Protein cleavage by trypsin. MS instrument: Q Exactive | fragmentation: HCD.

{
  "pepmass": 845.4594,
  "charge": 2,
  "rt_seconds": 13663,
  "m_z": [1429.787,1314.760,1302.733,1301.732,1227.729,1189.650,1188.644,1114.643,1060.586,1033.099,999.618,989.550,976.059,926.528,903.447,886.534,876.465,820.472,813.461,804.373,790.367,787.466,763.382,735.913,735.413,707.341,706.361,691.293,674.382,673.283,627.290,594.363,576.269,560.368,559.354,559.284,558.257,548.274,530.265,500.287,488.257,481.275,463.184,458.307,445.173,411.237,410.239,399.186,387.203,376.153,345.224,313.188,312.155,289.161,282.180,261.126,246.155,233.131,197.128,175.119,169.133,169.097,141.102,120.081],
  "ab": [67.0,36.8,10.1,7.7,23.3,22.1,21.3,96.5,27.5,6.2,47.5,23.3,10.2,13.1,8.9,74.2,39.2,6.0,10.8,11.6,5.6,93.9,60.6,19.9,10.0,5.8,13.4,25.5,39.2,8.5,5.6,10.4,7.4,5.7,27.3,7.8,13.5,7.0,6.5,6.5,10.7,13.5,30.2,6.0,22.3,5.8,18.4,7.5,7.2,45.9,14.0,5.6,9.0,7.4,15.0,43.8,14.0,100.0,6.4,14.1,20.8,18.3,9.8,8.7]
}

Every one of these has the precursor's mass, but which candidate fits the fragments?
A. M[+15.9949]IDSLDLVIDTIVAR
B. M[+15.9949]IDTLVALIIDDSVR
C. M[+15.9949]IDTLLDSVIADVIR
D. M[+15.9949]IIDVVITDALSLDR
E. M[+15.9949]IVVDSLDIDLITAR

A, M[+15.9949]IDSLDLVIDTIVAR. In terms of matched b and y ions, the counts are 20 for A, 5 for B, 5 for C, 4 for D and 4 for E.

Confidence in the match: near certain
What each peak is:
233.131: a2
1114.643: y10
787.466: y7
886.534: y8
1429.787: y13
999.618: y9
376.153: b3
261.126: b2
674.382: y6
1314.760: y12
463.184: b4
559.354: y5
691.293: b6
1227.729: y11
445.173: b4-H2O
175.119: y1
246.155: y2
345.224: y3
558.257: b5-H2O
804.373: b7
813.461: precursor-CH4SO²⁺
312.155: b3-CH4SO
903.447: b8
673.283: b6-H2O
399.186: b4-CH4SO
576.269: b5
548.274: a5
197.128: b2-CH4SO
458.307: y4